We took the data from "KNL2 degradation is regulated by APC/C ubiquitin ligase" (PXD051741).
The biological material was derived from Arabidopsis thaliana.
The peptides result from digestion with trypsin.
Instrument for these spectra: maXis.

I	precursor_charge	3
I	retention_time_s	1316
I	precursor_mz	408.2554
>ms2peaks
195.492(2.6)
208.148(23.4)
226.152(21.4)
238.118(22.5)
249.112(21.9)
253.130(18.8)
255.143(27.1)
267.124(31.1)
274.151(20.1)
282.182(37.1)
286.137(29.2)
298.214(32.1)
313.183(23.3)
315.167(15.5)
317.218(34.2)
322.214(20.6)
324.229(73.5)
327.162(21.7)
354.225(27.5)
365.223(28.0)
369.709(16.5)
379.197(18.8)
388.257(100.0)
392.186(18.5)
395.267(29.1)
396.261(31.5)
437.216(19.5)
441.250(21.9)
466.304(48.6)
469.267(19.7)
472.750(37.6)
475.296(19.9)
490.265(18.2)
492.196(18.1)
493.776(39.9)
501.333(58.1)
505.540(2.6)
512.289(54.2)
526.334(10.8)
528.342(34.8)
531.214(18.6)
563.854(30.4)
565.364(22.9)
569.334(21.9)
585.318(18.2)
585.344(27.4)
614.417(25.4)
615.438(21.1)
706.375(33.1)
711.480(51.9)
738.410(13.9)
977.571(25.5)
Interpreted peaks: 298.214 is internal LIA, 317.218 is y3, 324.229 is internal PLI, 327.162 is b4, 388.257 is y4, 395.267 is internal PLIA, 396.261 is internal GKPL, 466.304 is internal PLIAA, 501.333 is y5, 512.289 is b6, 614.417 is y6, 711.480 is y7, 977.571 is b11
Call: PAGTGKPLIAAVK
Confidence: confident
Elemental formula: C56H99N15O15
Calculated monoisotopic mass: 1221.7445 Da
Precursor mass error: -0.1 ppm
Share of listed intensity explained: 40%
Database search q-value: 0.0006
Stretches of unproven order: P1-T4, G5-K6, V12-K13